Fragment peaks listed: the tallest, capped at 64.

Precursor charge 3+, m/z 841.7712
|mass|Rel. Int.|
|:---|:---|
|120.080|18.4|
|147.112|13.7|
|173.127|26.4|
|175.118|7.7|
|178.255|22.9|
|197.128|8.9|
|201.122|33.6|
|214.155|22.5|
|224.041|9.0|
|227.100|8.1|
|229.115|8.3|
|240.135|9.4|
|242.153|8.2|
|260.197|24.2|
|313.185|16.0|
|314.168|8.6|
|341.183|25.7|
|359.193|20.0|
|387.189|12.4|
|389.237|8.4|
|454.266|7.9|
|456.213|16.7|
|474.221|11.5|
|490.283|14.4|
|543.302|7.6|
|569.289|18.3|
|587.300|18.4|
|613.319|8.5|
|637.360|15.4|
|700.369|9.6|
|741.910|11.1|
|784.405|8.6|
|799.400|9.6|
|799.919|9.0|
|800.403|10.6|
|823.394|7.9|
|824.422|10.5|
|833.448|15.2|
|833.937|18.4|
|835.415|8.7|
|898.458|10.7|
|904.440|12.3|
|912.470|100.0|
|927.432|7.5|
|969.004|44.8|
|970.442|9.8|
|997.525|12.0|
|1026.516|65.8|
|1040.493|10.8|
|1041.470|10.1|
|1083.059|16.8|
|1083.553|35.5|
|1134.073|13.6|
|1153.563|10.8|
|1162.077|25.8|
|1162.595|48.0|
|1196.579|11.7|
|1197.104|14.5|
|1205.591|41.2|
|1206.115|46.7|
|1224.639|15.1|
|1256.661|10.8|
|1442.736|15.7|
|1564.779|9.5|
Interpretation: ISGTIDIPEDRSELVNFFTELK
Conf.: 99%
Runners-up: none in contention
Molecular formula: C113H179N27O38 | Share of listed intensity explained: 58% | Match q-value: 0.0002 | Precursor neutral mass: 2522.292 Da | Residues the ladder does not order: G3-T4, P8-E9, R11-L14, N16-F17
Peak identities: imm. F at 120.080, y1 at 147.112, a2 at 173.127, b2 at 201.122, int(PE) at 227.100, int(ID) at 229.115, b3-H2O at 240.135, y2 at 260.197, b4-H2O at 341.183, b4 at 359.193, y3 at 389.237, b5-H2O at 454.266, y4 at 490.283, b6-H2O at 569.289, b6 at 587.300, y5 at 637.360, y12++ at 741.910, y13++ at 799.400, y7 at 898.458, y15++ at 912.470, y16++ at 969.004, y8 at 997.525, y17++ at 1026.516, y18++ at 1083.059, y18++ M+1 at 1083.553, y20-NH3++ at 1153.563, y20++ at 1162.077, y21-NH3++ at 1197.104, y21++ at 1205.591

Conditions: Enzyme used for proteolysis: trypsin. The method of fragmentation was HCD.